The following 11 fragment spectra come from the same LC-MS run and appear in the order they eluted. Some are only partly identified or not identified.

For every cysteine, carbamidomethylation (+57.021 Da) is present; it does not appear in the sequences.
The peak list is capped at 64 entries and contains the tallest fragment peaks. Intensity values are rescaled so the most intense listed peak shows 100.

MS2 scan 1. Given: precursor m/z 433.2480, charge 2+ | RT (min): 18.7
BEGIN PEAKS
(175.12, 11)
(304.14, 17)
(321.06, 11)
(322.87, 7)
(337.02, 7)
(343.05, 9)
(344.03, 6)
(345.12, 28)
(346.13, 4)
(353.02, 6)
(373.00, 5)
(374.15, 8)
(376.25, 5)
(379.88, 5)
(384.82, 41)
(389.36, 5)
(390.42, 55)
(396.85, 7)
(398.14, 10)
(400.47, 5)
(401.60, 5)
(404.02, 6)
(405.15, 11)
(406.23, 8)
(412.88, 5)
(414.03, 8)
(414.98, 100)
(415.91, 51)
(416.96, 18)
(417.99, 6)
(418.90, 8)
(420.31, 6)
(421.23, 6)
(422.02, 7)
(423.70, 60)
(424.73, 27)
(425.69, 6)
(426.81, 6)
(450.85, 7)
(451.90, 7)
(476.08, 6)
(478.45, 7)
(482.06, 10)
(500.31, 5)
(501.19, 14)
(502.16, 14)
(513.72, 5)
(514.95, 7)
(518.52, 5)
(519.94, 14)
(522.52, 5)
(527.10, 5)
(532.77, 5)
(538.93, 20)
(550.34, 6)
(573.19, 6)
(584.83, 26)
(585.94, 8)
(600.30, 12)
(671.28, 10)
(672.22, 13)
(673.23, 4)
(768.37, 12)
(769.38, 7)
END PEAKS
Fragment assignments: y1 175.12; y3 343.05; y4 414.03; y5 501.19; y6 600.30; y7 671.28; y8 768.37; y8++ 384.82; y8 13C 769.38
Assignment: PPAVSAAPR - good
Calculated monoisotopic mass: 864.4818 Da
Mass error: -0.4 ppm
Share of listed intensity explained: 15%
Protein: Microtubule-associated protein EB1 (CHLRE_17g741200v5, Q84TR5)
Organism: Chlamydomonas reinhardtii
Residues the ladder does not order: A7-P8

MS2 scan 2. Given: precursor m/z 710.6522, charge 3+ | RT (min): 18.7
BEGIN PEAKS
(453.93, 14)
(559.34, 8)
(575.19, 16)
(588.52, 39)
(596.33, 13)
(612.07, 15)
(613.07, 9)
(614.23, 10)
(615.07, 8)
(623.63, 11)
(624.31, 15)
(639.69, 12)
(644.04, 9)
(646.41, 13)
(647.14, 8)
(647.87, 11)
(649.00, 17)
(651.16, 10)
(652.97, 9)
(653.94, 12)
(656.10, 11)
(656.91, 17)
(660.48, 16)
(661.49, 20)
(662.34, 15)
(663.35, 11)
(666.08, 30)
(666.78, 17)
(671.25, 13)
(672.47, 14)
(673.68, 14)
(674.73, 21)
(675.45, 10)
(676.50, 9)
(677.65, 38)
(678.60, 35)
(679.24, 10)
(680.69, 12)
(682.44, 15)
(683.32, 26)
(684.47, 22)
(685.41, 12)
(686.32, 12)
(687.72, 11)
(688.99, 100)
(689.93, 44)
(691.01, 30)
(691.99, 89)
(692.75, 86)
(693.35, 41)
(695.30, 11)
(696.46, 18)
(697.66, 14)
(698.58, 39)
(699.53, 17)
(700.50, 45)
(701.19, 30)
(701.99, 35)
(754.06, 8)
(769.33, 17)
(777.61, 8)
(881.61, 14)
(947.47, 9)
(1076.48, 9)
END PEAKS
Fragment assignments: y5 575.19; y9 947.47; y10 1076.48; y12++ 680.69; b4 559.34; b6 769.33; b7++ 453.93
Assignment: LRCEPLHM[Oxidation]EEGADAAEER selected as M+1 - fair

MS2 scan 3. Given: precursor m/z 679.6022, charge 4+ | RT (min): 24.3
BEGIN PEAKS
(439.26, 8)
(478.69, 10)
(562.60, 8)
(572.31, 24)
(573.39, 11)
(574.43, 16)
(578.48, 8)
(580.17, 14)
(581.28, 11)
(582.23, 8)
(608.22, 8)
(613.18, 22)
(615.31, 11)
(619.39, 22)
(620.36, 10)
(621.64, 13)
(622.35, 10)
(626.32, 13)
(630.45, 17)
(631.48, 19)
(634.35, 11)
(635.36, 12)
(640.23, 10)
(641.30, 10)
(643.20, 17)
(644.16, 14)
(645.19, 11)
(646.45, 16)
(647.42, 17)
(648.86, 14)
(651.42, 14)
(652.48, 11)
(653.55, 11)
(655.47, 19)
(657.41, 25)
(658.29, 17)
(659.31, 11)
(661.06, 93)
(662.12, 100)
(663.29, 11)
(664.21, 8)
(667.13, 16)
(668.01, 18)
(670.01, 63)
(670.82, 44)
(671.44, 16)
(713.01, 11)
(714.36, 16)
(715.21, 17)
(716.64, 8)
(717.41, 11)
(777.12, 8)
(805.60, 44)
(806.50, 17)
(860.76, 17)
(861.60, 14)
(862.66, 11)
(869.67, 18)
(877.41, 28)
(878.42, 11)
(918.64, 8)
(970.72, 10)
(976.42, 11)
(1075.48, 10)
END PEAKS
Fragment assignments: y5 572.31; y12++ 655.47; y13++ 713.01; y14++ 777.12; y15++ 805.60; y16++ 869.67; b6 657.41; b7 714.36; b8 877.41; b8++ 439.26; b9 976.42; y5 13C 573.39; b8 13C 878.42
Assignment: KANEDVGYVQGQDGKPVLKDPEQAK selected as M+2 - good
Calculated monoisotopic mass: 2712.3719 Da
Share of listed intensity explained: 21%
Protein: EML-like second beta-propeller domain-containing protein (CHLRE_06g303400v5, A0A2K3DR49)
Organism: Chlamydomonas reinhardtii
Residues the ladder does not order: K1-V6, G14-D20, P21-K25

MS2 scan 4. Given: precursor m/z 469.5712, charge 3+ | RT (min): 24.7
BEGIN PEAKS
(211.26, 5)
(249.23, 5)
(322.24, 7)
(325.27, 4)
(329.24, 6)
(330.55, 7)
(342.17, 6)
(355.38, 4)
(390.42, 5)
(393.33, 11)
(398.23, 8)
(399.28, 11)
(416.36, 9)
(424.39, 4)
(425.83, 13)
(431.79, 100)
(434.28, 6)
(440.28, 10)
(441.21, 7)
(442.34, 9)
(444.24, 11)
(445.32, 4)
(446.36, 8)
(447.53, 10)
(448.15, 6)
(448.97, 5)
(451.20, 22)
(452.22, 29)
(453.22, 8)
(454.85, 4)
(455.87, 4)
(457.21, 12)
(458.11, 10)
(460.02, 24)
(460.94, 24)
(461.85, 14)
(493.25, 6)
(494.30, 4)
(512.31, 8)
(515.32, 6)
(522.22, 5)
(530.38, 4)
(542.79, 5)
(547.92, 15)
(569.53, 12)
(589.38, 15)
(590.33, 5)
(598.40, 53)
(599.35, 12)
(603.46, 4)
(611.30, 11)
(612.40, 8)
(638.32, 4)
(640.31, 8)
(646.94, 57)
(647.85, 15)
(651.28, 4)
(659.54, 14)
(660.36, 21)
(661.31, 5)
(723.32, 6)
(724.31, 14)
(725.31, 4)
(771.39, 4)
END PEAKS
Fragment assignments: y2 322.24; y3 451.20; y4 522.22; y5 651.28; y9++ 547.92; y10++ 598.40; y11++ 646.94; y11+++ 431.79; b2 211.26; b10++ 542.79
Assignment: LPTAEDKEAEFR selected as M+1 - firm
Calculated monoisotopic mass: 1404.6885 Da
Share of listed intensity explained: 36%
Protein: ZNF380 coiled-coil domain-containing protein (CHLRE_12g552500v5, A8IYK8)
Organism: Chlamydomonas reinhardtii
Residues the ladder does not order: A4-K7, F11-R12

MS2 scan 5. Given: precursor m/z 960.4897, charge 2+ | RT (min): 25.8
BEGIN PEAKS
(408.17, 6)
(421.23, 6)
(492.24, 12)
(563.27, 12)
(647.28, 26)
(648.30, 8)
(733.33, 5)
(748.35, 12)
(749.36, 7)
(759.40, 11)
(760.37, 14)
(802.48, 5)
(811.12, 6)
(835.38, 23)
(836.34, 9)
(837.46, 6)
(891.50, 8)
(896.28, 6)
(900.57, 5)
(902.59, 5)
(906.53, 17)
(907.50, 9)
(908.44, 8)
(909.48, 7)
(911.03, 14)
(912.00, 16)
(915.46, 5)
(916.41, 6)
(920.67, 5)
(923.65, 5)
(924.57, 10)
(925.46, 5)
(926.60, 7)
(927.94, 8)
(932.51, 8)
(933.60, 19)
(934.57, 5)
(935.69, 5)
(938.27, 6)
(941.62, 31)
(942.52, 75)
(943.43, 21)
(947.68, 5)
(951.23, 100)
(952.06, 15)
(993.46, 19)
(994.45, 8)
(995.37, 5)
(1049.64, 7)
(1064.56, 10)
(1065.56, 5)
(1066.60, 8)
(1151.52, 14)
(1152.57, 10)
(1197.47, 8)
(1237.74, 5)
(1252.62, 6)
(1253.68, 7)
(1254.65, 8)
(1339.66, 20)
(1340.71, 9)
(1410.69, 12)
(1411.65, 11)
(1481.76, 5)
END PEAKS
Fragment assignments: y4 408.17; y7 647.28; y8 748.35; y9 835.38; y10 906.53; y11 993.46; y12 1064.56; y13 1151.52; y14 1252.62; y15 1339.66; y16 1410.69; y17 1481.76; b10 926.60; b4-NH3 421.23; b5-NH3 492.24; b6-NH3 563.27; b12-H2O 1066.60; b14-H2O 1254.65; precursor-H2O++ 951.23; y7 13C 648.30; y8 13C 749.36; y9 13C 836.34; y10 13C 907.50; y11 13C 994.45; y12 13C 1065.56; y13 13C 1152.57; y15 13C 1340.71; y16 13C 1411.65
Assignment: QPVLAASTSASASTPAASSSK selected as M+1 - firm
Calculated monoisotopic mass: 1917.9643 Da
Share of listed intensity explained: 51%
Protein: Methyl-accepting transducer domain-containing protein (CHLRE_07g334900v5, A0A2K3DK43)
Organism: Chlamydomonas reinhardtii
Residues the ladder does not order: Q1-L4, P15-A17, S18-K21

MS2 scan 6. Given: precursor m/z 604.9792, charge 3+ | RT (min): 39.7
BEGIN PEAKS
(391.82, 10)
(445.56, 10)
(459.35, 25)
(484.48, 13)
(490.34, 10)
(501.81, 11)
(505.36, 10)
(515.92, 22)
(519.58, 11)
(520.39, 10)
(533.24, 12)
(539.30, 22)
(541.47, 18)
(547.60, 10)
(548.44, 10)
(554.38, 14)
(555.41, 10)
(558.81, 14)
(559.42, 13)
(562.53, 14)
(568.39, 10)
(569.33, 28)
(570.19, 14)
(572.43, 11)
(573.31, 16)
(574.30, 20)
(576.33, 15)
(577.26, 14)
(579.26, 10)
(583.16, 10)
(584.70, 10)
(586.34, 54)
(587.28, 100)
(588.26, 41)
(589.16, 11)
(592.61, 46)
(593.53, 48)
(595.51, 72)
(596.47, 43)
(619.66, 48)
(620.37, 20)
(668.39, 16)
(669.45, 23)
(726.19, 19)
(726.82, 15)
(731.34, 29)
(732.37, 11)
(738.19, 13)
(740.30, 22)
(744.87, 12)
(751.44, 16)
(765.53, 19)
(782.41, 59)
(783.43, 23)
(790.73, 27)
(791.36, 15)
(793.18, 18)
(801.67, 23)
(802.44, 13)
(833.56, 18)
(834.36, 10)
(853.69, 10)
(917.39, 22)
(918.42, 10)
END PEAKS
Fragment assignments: y5 539.30; y6 668.39; y7 782.41; y7++ 391.82; y9++ 541.47; b6 731.34; b7 917.39; b7++ 459.35; b8++ 515.92; b14++ 833.56; b6 13C 732.37; y7 13C 783.43; b7 13C 918.42
Assignment: YRNPAEWINEAAIHK selected as M+1 - tentative

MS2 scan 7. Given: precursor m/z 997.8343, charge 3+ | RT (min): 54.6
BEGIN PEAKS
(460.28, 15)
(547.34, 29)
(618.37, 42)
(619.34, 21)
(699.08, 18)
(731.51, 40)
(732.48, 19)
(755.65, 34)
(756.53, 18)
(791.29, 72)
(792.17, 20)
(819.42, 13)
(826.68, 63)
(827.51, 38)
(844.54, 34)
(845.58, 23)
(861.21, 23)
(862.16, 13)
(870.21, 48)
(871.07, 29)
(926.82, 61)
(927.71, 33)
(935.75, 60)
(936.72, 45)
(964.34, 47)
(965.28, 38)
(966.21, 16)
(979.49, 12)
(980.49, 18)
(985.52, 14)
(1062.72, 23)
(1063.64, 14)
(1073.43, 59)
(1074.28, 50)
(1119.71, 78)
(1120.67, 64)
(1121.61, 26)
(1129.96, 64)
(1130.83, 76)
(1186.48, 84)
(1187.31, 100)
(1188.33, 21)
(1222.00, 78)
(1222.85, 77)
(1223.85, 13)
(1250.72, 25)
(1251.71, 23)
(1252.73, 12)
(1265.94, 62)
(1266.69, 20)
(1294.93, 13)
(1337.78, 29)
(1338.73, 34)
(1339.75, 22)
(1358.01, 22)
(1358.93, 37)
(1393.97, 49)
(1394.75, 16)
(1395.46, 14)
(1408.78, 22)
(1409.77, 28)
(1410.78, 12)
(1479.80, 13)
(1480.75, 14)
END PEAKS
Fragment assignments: y5 460.28; y6 547.34; y7 618.37; y8 731.51; y9 844.54; y11 1062.72; y12 1119.71; y13 1250.72; y14 1337.78; y15 1408.78; y16 1479.80; b12++ 699.08; b13++ 755.65; b15++ 826.68; b16++ 870.21; b17++ 935.75; b18++ 964.34; b20++ 1073.43; b21++ 1129.96; b22++ 1186.48; b23++ 1222.00; b26++ 1358.01; b16-H2O++ 861.21; b14++ or b22+++ 791.29; y8 13C 732.48; y9 13C 845.58; y11 13C 1063.64; y12 13C 1120.67; y13 13C 1251.71; y16 13C 1480.75
Assignment: HIRPDVSTCCIGLAASMGAFILASGQAGK selected as M+3 - firm
Calculated monoisotopic mass: 2987.4780 Da
Share of listed intensity explained: 52%
Protein: ATP-dependent Clp protease proteolytic subunit (CHLRE_12g486100v5, A8IL21)
Organism: Chlamydomonas reinhardtii
Residues the ladder does not order: H1-G12, A19-F20, G25-Q26, A27-K29

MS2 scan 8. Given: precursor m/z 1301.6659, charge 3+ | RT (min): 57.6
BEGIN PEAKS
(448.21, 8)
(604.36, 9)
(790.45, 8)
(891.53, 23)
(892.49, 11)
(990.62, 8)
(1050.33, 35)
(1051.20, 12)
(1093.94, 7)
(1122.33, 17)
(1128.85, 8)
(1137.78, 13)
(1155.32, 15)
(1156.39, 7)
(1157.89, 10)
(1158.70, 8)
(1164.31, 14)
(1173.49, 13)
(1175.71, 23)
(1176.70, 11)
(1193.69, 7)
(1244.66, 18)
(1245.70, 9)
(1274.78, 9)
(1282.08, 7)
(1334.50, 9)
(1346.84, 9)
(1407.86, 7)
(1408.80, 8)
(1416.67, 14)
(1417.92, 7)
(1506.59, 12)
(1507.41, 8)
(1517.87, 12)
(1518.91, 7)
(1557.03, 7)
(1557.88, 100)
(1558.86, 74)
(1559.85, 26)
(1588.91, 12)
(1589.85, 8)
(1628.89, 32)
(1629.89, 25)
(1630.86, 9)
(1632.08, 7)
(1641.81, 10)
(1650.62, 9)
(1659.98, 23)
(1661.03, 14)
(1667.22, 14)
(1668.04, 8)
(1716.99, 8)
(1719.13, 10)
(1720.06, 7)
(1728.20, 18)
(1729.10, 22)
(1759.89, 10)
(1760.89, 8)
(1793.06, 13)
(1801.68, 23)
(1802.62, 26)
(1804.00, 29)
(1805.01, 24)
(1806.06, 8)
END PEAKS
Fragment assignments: y4 448.21; y6 604.36; y7 790.45; y8 891.53; y9 990.62; y11 1175.71; y12 1274.78; y15 1557.88; y16 1628.89; y17 1759.89; y21++ 1050.33; y22++ 1093.94; y25++ 1193.69; y34++ 1667.22; b14 1416.67; b15 1517.87; b16 1588.91; b17 1659.98; b18 1716.99; b19 1804.00; b25++ 1173.49; b34++ 1650.62; b37-H2O++ 1793.06; y8 13C 892.49; y11 13C 1176.70; y15 13C 1558.86; b16 13C 1589.85; y16 13C 1629.89; b17 13C 1661.03; y17 13C 1760.89; b19 13C 1805.01
Assignment: AKLDAAPSITYLATTAAGSPAGN[Deamidated]MAPDAVNAVTWGVFPGK - tentative / AKLDAAPSITYLATTAAGSPAGNMAPDAVNAVTWGVFPGK selected as M+1 - speculative / AKLDAAPSITYLATTAAGSPAGNMAPDAVN[Deamidated]AVTWGVFPGK - speculative
Protein: methylenetetrahydrofolate reductase (NADH) (CHLRE_10g433600v5, A0A2K3DA10)
Organism: Chlamydomonas reinhardtii

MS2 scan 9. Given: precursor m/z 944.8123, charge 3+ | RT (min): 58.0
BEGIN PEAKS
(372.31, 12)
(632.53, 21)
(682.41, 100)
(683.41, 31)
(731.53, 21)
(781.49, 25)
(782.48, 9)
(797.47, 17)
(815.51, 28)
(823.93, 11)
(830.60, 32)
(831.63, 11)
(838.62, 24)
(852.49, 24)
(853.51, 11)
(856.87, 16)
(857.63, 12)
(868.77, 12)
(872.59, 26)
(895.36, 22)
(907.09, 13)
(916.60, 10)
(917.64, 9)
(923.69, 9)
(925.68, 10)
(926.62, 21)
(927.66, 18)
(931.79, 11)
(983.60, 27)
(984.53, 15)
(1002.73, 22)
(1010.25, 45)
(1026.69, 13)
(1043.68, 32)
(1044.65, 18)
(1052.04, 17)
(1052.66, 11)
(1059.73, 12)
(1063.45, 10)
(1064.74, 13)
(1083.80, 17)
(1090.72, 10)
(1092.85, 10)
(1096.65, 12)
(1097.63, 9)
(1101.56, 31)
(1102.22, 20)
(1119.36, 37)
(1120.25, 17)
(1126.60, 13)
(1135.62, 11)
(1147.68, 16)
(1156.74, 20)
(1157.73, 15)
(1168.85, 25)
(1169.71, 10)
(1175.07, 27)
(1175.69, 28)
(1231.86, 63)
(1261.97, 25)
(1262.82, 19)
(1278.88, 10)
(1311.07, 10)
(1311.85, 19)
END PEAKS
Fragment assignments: y6 682.41; y8 852.49; y9 983.60; y10 1096.65; y17++ 838.62; y18++ 895.36; y21++ 1083.80; y22++ 1119.36; y23++ 1168.85; y24++ 1261.97; b9 1043.68; b10 1156.74; b25++ 1278.88; y7 or b7 781.49; y6 13C 683.41; y8 13C 853.51; y9 13C 984.53; b9 13C 1044.65; y10 13C 1097.63; b10 13C 1157.73
Assignment: LPVWVADYVLGSYGSGAIMAVPGHDTR selected as M+1 - firm
Calculated monoisotopic mass: 2830.4112 Da
Share of listed intensity explained: 39%
Protein: leucine--tRNA ligase (CHLRE_13g578451v5, A0A2K3D070)
Organism: Chlamydomonas reinhardtii
Residues the ladder does not order: L1-V3, D7-V9, G11-A17, A20-V21, P22-D25, T26-R27

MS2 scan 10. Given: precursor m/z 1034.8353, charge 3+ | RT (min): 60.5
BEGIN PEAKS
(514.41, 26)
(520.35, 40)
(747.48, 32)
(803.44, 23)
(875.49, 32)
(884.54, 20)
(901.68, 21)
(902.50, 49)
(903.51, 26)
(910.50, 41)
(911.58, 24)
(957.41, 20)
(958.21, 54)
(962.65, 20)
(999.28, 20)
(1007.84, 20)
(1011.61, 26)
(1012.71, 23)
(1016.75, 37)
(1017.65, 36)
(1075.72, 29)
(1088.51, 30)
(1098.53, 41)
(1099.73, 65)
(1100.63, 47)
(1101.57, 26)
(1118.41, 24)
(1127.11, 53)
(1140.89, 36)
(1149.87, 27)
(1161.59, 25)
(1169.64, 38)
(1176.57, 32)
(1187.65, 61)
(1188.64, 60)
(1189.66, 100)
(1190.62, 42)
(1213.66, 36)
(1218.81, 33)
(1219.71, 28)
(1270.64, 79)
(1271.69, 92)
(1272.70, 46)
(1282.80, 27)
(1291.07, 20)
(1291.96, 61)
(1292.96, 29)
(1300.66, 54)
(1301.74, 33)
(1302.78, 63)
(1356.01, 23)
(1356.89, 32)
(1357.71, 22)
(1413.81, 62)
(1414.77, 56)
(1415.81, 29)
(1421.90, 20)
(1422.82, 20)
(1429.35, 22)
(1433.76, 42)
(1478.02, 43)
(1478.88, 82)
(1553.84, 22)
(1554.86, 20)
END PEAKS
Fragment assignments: y4 520.35; y6 747.48; y7 910.50; y8 1011.61; y9 1098.53; y10 1213.66; y11 1270.64; y17++ 957.41; y21++ 1149.87; b7 803.44; b8 902.50; b10 1088.51; b11 1187.65; b12 1300.66; b13 1413.81; b24++ 1291.07; b25++ 1356.01; b27++ 1478.02; b8-H2O 884.54; b11-H2O 1169.64; b8 13C 903.51; y7 13C 911.58; b12 13C 1301.74; b13 13C 1414.77
Assignment: MLWETAAVDAVILDSSQGDSTYQVEMIK selected as M+2 - firm
Calculated monoisotopic mass: 3099.4781 Da
Share of listed intensity explained: 37%
Protein: Inosine-5'-monophosphate dehydrogenase (CHLRE_14g614300v5, A8JAP7)
Organism: Chlamydomonas reinhardtii
Residues the ladder does not order: M1-A7, D9-A10, D14-Q17, Q23-V24, M26-I27

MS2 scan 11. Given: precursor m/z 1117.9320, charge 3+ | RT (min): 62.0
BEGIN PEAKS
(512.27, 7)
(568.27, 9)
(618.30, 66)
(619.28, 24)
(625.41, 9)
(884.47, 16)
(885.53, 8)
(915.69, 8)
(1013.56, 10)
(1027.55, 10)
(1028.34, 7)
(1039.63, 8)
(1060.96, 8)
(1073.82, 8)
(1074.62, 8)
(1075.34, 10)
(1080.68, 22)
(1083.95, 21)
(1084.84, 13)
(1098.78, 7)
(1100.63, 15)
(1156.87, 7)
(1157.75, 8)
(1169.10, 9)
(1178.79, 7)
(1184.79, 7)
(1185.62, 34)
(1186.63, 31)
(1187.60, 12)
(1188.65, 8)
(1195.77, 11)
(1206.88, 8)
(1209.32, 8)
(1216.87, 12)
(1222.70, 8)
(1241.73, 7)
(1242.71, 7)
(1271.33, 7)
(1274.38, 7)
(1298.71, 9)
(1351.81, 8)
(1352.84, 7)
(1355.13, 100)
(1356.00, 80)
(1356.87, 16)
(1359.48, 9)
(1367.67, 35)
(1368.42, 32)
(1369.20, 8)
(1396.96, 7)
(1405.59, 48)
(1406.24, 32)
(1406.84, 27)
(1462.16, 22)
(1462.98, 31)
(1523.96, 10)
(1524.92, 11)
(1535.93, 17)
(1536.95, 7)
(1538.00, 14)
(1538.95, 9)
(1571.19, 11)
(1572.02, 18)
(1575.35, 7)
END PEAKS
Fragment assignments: y6 618.30; y12 1185.62; y13 1298.71; y17++ 915.69; y23++ 1206.88; y26++ 1355.13; y27++ 1405.59; y28++ 1462.16; y29++ 1535.93; y30++ 1571.19; b10 1039.63; b12 1195.77; b19++ 1027.55; b20++ 1083.95; b26++ 1367.67; b30++ 1538.00; y19-H2O++ 1013.56; y27-H2O++ 1396.96; b6-H2O 625.41; b20-H2O++ 1075.34; y6 13C 619.28; y12 13C 1186.63
Assignment: LPAFLTPEAVGVLVDRFN[Deamidated]LIPANVADPGADMK - good
Calculated monoisotopic mass: 3350.7585 Da
Mass error: +4.7 ppm
Share of listed intensity explained: 48%
Residues the ladder does not order: L1-P2, P7-A9, G11-V12, L13-D15, R16-L19, P21-D26, P27-D30, M31-K32

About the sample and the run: Species of origin: Chlamydomonas reinhardtii. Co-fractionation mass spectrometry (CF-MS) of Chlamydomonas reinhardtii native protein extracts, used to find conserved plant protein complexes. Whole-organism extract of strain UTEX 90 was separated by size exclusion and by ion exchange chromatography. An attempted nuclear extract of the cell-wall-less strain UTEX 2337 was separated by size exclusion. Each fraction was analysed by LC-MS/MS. Sample conditions: run type: fraction series; material: whole cells; fraction: 50. Digestion: trypsin. Tandem mass spectra were obtained by CID. Fragment masses are of low resolution, good to about 0.5 m/z.